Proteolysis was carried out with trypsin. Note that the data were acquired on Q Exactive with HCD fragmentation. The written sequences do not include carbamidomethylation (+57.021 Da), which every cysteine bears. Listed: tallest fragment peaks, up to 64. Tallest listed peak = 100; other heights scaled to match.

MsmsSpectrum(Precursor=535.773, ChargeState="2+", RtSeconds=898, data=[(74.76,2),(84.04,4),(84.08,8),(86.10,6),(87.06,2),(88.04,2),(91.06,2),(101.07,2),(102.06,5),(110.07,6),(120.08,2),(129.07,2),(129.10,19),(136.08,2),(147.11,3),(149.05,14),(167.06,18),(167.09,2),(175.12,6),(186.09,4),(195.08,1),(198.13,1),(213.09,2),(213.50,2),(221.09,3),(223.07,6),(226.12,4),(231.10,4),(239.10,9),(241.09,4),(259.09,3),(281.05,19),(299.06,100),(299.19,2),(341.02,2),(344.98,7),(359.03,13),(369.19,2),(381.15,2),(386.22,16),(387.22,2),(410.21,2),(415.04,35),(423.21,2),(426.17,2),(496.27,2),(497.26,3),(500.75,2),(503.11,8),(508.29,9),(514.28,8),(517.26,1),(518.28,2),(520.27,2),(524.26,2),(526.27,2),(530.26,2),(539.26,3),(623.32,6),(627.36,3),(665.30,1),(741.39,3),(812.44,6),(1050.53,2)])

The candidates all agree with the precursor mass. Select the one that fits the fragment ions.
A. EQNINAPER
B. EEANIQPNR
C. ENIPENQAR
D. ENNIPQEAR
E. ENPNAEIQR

Candidate B.

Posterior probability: 99%
Annotated peaks: 175.12 = y1; 386.22 = y3; 514.28 = y4; 627.36 = y5; 741.39 = y6; 812.44 = y7; 259.09 = b2; 369.19 = y3-NH3; 497.26 = y4-NH3; 241.09 = b2-H2O; 426.17 = b4-H2O; 539.26 = b5-H2O; 102.06 = a1; 231.10 = a2; 84.04 = E-H2O immonium; 86.10 = L/I immonium; 87.06 = N immonium; 101.07 = Q immonium